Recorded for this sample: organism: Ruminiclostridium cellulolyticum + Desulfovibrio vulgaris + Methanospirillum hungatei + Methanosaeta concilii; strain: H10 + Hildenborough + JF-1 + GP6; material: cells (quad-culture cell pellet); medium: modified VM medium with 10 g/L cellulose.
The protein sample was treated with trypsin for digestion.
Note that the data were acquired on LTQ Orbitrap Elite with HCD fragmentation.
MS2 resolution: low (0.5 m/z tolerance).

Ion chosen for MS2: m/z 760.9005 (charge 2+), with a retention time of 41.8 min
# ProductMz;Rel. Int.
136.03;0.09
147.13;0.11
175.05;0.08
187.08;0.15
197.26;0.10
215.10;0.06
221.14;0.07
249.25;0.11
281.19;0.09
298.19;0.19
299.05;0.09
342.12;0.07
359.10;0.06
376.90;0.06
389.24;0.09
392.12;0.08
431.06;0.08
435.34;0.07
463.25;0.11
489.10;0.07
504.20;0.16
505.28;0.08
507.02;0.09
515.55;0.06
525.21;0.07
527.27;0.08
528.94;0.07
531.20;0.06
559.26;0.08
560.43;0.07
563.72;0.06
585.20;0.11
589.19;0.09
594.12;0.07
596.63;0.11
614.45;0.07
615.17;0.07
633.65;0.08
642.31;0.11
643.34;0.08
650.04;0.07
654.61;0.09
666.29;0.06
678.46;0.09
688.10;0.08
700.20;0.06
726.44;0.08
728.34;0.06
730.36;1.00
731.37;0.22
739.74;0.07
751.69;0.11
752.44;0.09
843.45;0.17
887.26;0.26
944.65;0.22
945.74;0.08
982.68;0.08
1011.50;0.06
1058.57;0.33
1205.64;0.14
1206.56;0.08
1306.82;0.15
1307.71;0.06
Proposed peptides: {"LTTFNTLPEDLTR": "99%"}
Chemical formula: C67H109N17O23
Precursor mass error: -1.2 ppm
Matched intensity: 50%
Cleavages seen: 9 of 12
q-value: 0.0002
Protein's organism: Ruminiclostridium cellulolyticum
Explained peaks: y1+ (175.05); y3+ (389.24); y4+ (504.20); y6+ (730.36); y7+ (843.45); y8+ (944.65); y9+ (1058.57); y10+ (1205.64); y11+ (1306.82); b2+ (215.10); b4+ (463.25); b6+ (678.46); b2-H2O+ (197.26); b3-H2O+ (298.19); b5-H2O+ (559.26); a2+ (187.08); a4+ (435.34); y6+ M+1 (731.37); y8+ M+1 (945.74); y10+ M+1 (1206.56); y11+ M+1 (1307.71)